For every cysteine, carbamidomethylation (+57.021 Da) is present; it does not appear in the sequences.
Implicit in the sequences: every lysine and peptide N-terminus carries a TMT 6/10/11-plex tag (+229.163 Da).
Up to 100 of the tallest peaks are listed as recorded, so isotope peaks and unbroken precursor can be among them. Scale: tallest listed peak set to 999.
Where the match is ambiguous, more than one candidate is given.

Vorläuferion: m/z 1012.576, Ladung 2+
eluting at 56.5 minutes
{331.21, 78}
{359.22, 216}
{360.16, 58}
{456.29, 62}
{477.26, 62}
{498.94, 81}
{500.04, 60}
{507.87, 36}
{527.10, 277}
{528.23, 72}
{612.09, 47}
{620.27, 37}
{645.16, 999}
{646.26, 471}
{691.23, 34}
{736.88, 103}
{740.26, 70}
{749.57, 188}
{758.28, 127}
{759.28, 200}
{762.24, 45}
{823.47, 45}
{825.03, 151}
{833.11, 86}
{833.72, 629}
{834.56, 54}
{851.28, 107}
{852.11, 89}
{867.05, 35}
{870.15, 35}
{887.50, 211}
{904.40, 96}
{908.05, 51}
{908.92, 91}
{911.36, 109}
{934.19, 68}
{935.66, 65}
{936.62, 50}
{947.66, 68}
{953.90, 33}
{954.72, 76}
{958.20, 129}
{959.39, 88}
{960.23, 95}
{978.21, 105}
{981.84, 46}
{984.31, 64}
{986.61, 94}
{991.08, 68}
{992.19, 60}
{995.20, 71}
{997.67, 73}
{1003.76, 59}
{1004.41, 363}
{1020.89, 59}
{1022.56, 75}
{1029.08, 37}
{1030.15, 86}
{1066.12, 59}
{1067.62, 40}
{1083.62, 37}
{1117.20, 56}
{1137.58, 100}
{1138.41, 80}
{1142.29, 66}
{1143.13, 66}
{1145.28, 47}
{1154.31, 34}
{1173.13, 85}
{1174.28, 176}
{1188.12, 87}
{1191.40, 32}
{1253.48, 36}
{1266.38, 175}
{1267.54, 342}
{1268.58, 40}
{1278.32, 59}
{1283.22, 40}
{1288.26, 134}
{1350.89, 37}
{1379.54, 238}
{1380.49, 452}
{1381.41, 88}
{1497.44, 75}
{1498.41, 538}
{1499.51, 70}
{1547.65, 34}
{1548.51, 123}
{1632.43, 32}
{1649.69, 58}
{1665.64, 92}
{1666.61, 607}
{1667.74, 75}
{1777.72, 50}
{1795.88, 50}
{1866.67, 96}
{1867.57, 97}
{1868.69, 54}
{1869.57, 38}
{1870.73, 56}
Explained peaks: 477.26 y2 +TK, 645.16 y4 +PA, 758.28 y5 +L, 887.50 y6 +E, 958.20 y7 +A, 749.57 y13++, 1665.64 y15 +PA, 833.72 y15++, 359.22 b1 +E, 527.10 b3 +PA, 851.28 b6 +PLN, 995.20 b8 +GS, 1137.58 b10 +AA, 1266.38 b11 +E, 1379.54 b12 +L, 1547.65 b14 +PA, 978.21 b8-NH3, 331.21 a1, 498.94 a3, 1004.41 parent-NH3++, 360.16 b1 isotope, 528.23 b3 isotope, 646.26 y4 isotope, 959.39 y7 isotope, 1138.41 b10 isotope
Call: EPAPLNGSAAELPATK (very strong)
Molecular formula: C84[13C]8H152N20[15N]2O28; Monoisotopic mass: 2023.1356 Da; Matched intensity: 43%; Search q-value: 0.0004; Protein: Paralemmin-1 (Palm, Q9Z0P4); Residues: 338-353; Taxon: Mus musculus

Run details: The biological material was derived from Mus musculus. Proteins were digested with trypsin. How were the ions fragmented? By CID. The fragment scans are low resolution (about ±0.5 m/z).